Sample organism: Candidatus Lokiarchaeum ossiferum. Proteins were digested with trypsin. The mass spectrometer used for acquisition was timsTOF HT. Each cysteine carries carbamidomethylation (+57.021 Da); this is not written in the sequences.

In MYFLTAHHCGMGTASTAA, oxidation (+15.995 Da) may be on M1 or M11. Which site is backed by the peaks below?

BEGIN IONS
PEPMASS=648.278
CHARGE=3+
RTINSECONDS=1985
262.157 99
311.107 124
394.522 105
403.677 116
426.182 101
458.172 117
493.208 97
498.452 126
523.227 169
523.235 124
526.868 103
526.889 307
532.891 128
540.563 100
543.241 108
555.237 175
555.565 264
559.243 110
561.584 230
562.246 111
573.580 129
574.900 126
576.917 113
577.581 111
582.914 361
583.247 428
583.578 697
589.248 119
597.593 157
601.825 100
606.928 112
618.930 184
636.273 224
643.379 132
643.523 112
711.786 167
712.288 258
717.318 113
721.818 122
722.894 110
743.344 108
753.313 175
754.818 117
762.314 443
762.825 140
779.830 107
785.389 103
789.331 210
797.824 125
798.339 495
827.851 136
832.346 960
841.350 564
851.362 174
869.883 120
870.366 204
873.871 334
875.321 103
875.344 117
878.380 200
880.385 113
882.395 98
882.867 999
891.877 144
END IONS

The observation of b2+ at 311.107, b9++ at 589.248 and y13++ at 636.273 is consistent with M1 and inconsistent with M11. The residue carrying it is M1: M(+15.99)YFLTAHHCGMGTASTAA.

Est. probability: 0.99
Marked peaks:
- b2+, 311.107
- b3+, 458.172
- b9++, 589.248
- y13++, 636.273
- b12++, 711.786
- b12++ M+1, 712.288
- b6+, 743.344
- b13-H2O++, 753.313
- b13++, 762.314
- b14++, 797.824
- b15-H2O++, 832.346
- b15++, 841.350
- b7+, 880.385
- b16-H2O++, 882.867
- b16++, 891.877